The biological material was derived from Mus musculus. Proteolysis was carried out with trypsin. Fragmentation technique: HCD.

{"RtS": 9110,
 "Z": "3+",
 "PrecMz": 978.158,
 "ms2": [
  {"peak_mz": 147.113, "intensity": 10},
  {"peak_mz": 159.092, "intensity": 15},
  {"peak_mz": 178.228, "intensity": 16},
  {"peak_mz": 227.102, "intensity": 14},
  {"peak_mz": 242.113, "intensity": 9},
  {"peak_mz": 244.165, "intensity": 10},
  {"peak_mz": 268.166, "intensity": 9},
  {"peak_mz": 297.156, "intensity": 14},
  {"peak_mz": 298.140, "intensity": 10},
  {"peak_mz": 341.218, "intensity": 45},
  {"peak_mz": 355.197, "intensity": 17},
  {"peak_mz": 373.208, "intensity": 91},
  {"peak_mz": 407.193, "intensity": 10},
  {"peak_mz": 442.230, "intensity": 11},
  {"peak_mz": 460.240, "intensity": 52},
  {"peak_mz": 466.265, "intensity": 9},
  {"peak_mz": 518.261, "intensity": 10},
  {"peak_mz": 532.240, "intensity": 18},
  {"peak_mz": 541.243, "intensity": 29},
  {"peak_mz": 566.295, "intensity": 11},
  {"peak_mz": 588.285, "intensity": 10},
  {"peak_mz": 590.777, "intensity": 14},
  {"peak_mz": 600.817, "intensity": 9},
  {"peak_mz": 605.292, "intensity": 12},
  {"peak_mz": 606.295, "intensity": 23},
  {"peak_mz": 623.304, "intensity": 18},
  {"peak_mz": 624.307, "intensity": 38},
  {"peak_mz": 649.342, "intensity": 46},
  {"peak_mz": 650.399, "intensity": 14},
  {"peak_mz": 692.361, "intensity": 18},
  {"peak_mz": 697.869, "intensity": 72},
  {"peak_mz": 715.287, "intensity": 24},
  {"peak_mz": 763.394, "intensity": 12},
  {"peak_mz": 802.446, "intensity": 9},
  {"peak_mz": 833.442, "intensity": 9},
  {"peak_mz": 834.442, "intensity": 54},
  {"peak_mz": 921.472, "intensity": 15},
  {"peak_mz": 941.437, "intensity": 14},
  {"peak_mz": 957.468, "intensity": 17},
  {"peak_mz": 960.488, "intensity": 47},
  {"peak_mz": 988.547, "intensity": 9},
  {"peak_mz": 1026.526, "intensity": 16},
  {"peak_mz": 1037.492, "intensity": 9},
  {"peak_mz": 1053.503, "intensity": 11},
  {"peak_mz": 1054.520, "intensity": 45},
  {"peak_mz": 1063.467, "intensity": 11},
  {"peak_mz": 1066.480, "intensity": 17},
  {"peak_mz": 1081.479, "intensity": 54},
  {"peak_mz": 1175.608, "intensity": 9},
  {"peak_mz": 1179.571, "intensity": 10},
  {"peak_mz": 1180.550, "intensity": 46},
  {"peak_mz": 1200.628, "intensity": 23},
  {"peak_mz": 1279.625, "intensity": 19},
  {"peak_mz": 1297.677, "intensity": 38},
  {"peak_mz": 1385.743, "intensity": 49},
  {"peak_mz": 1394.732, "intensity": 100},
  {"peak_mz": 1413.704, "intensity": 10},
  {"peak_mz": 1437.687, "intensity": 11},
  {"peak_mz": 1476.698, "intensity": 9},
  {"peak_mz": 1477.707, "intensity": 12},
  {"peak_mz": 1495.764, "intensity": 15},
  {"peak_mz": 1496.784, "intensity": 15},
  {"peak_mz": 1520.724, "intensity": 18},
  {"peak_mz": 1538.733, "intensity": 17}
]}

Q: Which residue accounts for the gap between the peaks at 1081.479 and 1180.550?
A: They sit 99.071 apart, and that matches valine (V) (residue mass 99.068).

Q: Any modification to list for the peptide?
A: Yes, it is modified: methylthio (MMTS) blocking on C6.

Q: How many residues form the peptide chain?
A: It has 28 residues.

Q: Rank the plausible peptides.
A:
1) VDTLHC[Methylthio]PPTAVVSATPPPDSVFSNLPPK (99%)

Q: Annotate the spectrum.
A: 147.113 = y1, 244.165 = y2, 298.140 = b3-H2O, 341.218 = y3, 407.193 = internal PPPD, 466.265 = internal PPTAV, 532.240 = b10-H2O^2, 541.243 = b10^2, 566.295 = b5, 590.777 = b11^2, 600.817 = y11^2, 649.342 = y12^2, 697.869 = y13^2, 715.287 = b6, 802.446 = y7, 988.547 = y9, 1063.467 = b10-H2O, 1081.479 = b10, 1180.550 = b11, 1200.628 = y11, 1279.625 = b12, 1297.677 = y12, 1394.732 = y13, 1437.687 = b14, 1520.724 = b15-H2O, 1538.733 = b15

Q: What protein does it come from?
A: Ankyrin repeat domain-containing protein 11 (Ankrd11, E9Q4F7), residues 1847 to 1874.

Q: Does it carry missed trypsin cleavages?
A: No site was missed.

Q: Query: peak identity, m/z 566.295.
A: Peak at m/z 566.295, assigned b5: the first 5 residues (VDTLH), charge 1+.

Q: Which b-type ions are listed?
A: b5, b6, b10, b11, b12, b14 and b15.